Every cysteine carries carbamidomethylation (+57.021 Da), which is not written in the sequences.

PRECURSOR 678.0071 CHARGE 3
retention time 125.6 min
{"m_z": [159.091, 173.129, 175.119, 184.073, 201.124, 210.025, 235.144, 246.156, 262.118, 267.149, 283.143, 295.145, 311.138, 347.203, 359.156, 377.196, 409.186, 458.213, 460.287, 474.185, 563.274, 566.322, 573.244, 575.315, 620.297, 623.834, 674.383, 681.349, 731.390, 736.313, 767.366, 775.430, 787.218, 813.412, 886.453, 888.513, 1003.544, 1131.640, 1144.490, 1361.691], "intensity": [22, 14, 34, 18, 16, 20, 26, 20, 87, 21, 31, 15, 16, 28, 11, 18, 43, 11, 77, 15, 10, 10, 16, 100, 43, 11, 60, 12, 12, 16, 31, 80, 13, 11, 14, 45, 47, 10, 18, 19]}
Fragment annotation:
175.119,y1 +R
246.156,y2 +A
347.203,y3 +T
460.287,y4 +I
575.315,y5 +D
674.383,y6 +V
775.430,y7 +T
888.513,y8 +L
1003.544,y9 +D
1131.640,y10 +K
566.322,y10^2
623.834,y11^2 +D
1361.691,y12 +D
681.349,y12^2
262.118,b2 +[+43.0058]-AF
409.186,b3 +F
1144.490,b9
173.129,int. TV-28
201.124,int. TV
267.149,int. FF-28
283.143,int. FY-28
295.145,int. FF
311.138,int. FY
359.156,int. DDK
474.185,int. DDKD
Candidate: [+43.0058]-AFFYVDDKDLTVDITAR (90%)
Modifications: carbamylation on the N-terminus | Explained intensity: 75% | Bonds covered: 14 of 16 | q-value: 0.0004 | Order not shown by the fragments: A1-F2, Y4-V5

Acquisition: Sample organism: Salmo salar. Experimental condition: material: blood plasma. The proteins had been digested by trypsin. These spectra were measured on Q Exactive.